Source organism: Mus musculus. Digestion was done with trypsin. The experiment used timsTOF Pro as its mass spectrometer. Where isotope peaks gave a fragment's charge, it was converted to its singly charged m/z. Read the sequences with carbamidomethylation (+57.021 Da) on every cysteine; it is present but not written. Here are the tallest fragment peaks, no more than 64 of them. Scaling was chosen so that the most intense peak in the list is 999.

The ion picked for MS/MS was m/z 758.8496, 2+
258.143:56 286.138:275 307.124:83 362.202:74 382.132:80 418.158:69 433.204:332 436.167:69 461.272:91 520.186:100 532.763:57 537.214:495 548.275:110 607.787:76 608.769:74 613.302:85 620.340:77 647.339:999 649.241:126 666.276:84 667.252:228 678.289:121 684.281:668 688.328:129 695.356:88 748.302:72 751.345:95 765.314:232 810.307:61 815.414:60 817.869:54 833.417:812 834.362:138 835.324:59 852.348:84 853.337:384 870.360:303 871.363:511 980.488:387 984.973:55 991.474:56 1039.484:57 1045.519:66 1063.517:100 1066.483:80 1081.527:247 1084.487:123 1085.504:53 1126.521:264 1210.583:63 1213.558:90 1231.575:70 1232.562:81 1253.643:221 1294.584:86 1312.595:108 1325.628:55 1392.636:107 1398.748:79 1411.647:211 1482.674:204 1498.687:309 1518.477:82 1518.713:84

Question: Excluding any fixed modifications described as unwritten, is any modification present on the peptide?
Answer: Yes, the peptide has hydroxyisobutyrylation on K5.

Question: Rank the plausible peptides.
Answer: DAVFK(+86.04)WFTENSS
Confidence: fairly confident, 90%

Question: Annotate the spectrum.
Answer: 258.143 = a3, 286.138 = b3, 307.124 = y3, 418.158 = y4-18, 433.204 = b4, 436.167 = y4, 461.272 = int VFK(+86.04), 520.186 = y5-17, 537.214 = y5, 647.339 = b5, 666.276 = y6-18, 667.252 = y6-17, 684.281 = y6, 695.356 = int FK(+86.04)WF, 815.414 = b6-18, 833.417 = b6, 852.348 = y7-18, 853.337 = y7-17, 870.360 = y7, 980.488 = b7, 1063.517 = b8-18, 1066.483 = y8-18, 1081.527 = b8, 1084.487 = y8, 1210.583 = b9, 1213.558 = y9-18, 1411.647 = b11